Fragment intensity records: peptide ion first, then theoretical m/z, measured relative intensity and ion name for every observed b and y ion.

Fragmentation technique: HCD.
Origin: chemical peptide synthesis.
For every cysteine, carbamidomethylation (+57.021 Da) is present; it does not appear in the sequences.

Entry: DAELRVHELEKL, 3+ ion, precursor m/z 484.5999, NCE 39
- 132.102 : 66.7 "y1+"
- 187.071 : 83.3 "b2+"
- 260.197 : 100.0 "y2+"
- 316.114 : 23.3 "b3+"
- 384.716 : 6.7 "y6++"
- 389.239 : 26.7 "y3+"
- 411.217 : 60.0 "b7++"
- 475.738 : 80.0 "b8++"
- 502.324 : 13.3 "y4+"
- 512.301 : 16.7 "y8++"
- 532.280 : 20.0 "b9++"
- 568.843 : 20.0 "y9++"
- 585.299 : 56.7 "b5+"
- 596.801 : 13.3 "b10++"
- 631.366 : 10.0 "y5+"
- 633.364 : 16.7 "y10++"
- 660.849 : 3.3 "b11++"
- 684.367 : 40.0 "b6+"
- 821.426 : 33.3 "b7+"
- 950.469 : 26.7 "b8+"
- 1023.595 : 6.7 "y8+"
- 1063.553 : 6.7 "b9+"
- 1192.596 : 6.7 "b10+"

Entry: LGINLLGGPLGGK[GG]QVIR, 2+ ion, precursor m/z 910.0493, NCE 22
- 175.119 : 13.0 "y1+"
- 288.203 : 7.0 "y2+"
- 398.240 : 15.0 "b4+"
- 511.324 : 27.0 "b5+"
- 515.330 : 6.0 "y4+"
- 624.408 : 34.0 "b6+"
- 681.429 : 8.0 "b7+"
- 711.433 : 11.0 "y13++"
- 738.451 : 10.0 "b8+"
- 768.454 : 18.0 "y14++"
- 814.489 : 15.0 "y6+"
- 824.996 : 14.0 "y15++"
- 871.511 : 26.0 "y7+"
- 948.588 : 15.0 "b10+"
- 1081.648 : 40.0 "y9+"
- 1138.669 : 30.0 "y10+"
- 1195.691 : 100.0 "y11+"
- 1308.775 : 33.0 "y12+"

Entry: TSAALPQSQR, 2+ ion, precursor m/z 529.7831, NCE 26
- 175.119 : 2.0 "y1+"
- 189.087 : 13.0 "b2+"
- 260.124 : 15.0 "b3+"
- 308.164 : 14.0 "y5++"
- 331.161 : 44.0 "b4+"
- 364.706 : 6.0 "y6++"
- 390.210 : 3.0 "y3+"
- 400.225 : 2.0 "y7++"
- 435.743 : 7.0 "y8++"
- 444.245 : 23.0 "b5+"
- 479.259 : 2.0 "y9++"
- 518.268 : 2.0 "y4+"
- 615.321 : 100.0 "y5+"
- 728.405 : 14.0 "y6+"
- 799.442 : 11.0 "y7+"
- 870.479 : 10.0 "y8+"